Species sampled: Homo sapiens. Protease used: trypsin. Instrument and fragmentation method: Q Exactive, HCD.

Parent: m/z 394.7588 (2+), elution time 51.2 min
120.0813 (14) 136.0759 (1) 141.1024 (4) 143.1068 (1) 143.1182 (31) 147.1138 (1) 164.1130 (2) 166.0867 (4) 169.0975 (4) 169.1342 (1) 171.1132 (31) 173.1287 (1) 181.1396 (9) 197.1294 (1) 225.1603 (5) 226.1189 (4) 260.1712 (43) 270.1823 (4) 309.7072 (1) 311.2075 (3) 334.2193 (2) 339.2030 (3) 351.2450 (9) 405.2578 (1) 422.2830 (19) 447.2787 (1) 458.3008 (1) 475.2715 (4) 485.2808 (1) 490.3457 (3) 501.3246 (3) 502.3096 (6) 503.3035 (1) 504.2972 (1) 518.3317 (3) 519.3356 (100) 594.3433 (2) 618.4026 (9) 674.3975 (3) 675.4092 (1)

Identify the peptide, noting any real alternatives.
GLVPAGIR(+6) (0.99)

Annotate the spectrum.
141.10 (PA-CO internal); 143.12 (a2); 164.11 (y1-NH3); 169.10 (PA internal); 169.13 (VP-CO internal); 171.11 (b2); 181.14 (y1); 197.13 (VP internal); 226.12 (PAG internal); 260.17 (y5++); 270.18 (b3); 309.71 (y6++); 334.22 (y3-NH3); 339.20 (PAGI internal); 351.25 (y3); 405.26 (y4-NH3); 422.28 (y4); 502.31 (y5-NH3); 519.34 (y5); 618.40 (y6)